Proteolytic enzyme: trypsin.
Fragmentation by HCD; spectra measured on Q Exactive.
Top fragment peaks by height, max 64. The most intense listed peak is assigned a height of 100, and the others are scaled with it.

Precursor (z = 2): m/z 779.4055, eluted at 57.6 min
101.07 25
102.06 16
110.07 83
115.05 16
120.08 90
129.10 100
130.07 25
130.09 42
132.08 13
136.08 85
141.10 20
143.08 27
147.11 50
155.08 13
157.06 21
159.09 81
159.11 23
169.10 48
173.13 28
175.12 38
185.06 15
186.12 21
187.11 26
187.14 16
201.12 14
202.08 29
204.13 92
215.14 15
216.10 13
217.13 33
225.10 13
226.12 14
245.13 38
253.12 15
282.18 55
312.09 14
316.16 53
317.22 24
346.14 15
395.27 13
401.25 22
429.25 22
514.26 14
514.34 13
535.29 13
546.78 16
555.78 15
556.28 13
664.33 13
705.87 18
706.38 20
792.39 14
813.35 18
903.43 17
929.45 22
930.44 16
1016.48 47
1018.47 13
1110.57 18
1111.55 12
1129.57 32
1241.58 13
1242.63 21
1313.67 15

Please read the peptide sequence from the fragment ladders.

Precursor (2+) at m/z 779.4055: neutral mass 1556.796 Da.

y series, C-terminal end first, starting from the mass of water plus a proton (19.018):
y1 147.11: +128.09 = K
y2 204.13: +57.02 = G
y3 317.22: +113.09 = L/I
y5 535.29: +218.07 = a gap consistent with A + M(+15.99), or M + S
y6 664.33: +129.04 = E
y7 792.39: +128.06 = Q
y8 929.45: +137.06 = H
y9 1016.48: +87.03 = S
y10 1129.57: +113.09 = L/I
y12 1313.67: +184.10 = a gap consistent with P + S
From the end of the y ladder to the whole peptide (MH+): 244.13 = a gap consistent with F + P, or L/I + M

Series: b; read from: N-terminus; start: a proton (1.007):
b2 245.13: +244.12 = a gap consistent with F + P, or L/I + M
b3 316.16: +71.03 = A
b4 429.25: +113.09 = L/I
b(n) 1110.57: +681.32 = a gap, not read here

From b 1110.57, y 535.29 and the neutral mass: 87.05 = S
From b 1110.57, y 317.22 and the neutral mass: 131.02 = M

So far the sequence reads [244.12]ALLSHQESMLGK, with masses in place of the unread parts. L = Leu or Ile.

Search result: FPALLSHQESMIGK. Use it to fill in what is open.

244.12: FP, 244.121 by calculation
Its calculated mass is 1556.802 Da, and the precursor gives 1556.796.

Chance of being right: 99%
Peak annotations: [(129.10, "y1-H2O"), (204.13, "y2"), (120.08, "imm(F)"), (110.07, "imm(H)"), (282.18, "int. PAL"), (316.16, "b3"), (147.11, "y1"), (169.10, "int. PA"), (1016.48, "y9"), (130.09, "y1-NH3"), (245.13, "b2"), (217.13, "a2"), (1129.57, "y10"), (173.13, "int. LS-CO"), (187.11, "y2-NH3"), (101.07, "imm(Q)"), (317.22, "y3"), (401.25, "a4"), (429.25, "b4"), (929.45, "y8"), (186.12, "y2-H2O"), (1242.63, "y11"), (706.38, "y13++ isotope"), (141.10, "int. PA-CO"), (705.87, "y13++"), (1110.57, "b10"), (546.78, "b10-H2O++"), (102.06, "imm(E)"), (1313.67, "y12"), (555.78, "b10++"), (201.12, "int. LS"), (792.39, "y7"), (556.28, "y10-H2O++"), (664.33, "y6"), (1241.58, "b11"), (535.29, "y5"), (225.10, "int. SH"), (395.27, "int. PALL"), (1111.55, "y10-H2O")]